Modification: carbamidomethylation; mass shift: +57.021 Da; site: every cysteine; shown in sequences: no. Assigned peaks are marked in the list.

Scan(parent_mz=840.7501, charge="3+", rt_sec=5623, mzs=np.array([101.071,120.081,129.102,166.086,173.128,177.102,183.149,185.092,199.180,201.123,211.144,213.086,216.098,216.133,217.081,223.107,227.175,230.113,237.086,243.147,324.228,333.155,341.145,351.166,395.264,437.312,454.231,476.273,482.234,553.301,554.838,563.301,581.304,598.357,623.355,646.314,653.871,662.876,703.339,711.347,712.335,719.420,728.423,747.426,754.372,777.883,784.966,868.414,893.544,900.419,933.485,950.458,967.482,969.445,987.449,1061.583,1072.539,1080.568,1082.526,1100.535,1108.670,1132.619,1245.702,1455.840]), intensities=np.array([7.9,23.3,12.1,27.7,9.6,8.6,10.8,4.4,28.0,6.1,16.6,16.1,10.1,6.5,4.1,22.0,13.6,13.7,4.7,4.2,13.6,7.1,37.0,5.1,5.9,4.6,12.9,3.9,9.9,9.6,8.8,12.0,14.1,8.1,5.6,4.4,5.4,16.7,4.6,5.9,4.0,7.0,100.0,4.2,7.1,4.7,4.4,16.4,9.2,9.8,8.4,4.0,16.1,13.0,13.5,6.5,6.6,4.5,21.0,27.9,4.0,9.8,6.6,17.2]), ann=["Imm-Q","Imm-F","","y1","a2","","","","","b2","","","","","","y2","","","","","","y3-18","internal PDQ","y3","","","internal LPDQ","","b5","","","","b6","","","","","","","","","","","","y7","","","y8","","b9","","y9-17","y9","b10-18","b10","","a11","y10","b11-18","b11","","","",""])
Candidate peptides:
1. SLSGHVGFDSLPDQLVNKSTSQGF (high, 99%)
Molecular formula: C110H170N30O38; Precursor mass error: -0.3 ppm; Explained intensity: 42%; Backbone bonds with an ion: 13 of 23; Species: Homo sapiens; Order not fixed by the main ion series: S1-L2, S3-H5, G7-D9, P12-Q14, K18-S21

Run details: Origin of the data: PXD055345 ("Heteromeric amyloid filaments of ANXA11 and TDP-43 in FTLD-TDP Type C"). The analysed material came from Homo sapiens. Experimental condition: material: prefrontal cortex, sarkosyl-insoluble filament extract; clinical group: FTLD-TDP type C; extract: sarkosyl-insoluble, chymotrypsin digest; fraction: 2. Proteins were cut into peptides with chymotrypsin. The instrument in this experiment was Q Exactive Plus; ions were fragmented by HCD.